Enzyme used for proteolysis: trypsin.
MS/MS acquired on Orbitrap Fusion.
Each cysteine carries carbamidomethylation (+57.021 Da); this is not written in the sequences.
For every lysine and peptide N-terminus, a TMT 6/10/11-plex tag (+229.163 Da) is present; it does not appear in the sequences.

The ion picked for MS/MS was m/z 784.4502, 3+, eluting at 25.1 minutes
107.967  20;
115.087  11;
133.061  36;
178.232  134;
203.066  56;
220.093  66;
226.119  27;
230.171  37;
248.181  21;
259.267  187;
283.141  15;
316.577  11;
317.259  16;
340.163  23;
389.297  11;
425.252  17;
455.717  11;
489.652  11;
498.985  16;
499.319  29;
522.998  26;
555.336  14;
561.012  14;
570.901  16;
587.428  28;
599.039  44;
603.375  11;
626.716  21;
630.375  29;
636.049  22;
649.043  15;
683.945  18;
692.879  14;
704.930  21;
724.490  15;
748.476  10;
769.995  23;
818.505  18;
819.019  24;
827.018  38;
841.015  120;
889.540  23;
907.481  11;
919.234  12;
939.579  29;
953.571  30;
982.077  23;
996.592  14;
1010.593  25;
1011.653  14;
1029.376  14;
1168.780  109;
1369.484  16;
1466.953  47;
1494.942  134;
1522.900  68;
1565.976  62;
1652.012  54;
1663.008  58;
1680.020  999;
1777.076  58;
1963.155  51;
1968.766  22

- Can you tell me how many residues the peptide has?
  16 residues.

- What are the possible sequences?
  {"KHSKPTQANPQGGISN": "99%"}

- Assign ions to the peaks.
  {"y1": 133.061, "y2-NH3": 203.066, "y2": 220.093, "internal-PQ": 226.119, "cleaved tag": 230.171, "internal-ANP": 283.141, "internal-NPQ": 340.163, "b1": 587.428, "b6++": 683.945, "b2": 724.490, "b4": 1168.780, "a7": 1466.953, "b7": 1494.942, "b8": 1565.976, "b9-NH3": 1663.008, "b9": 1680.020, "b10": 1777.076}

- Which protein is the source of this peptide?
  Large ribosomal subunit protein uL24 (rplX, P0CI78), residues 43 to 58.

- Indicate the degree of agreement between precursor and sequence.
  The deviation from the calculated m/z of 784.4515 is -1.6 ppm.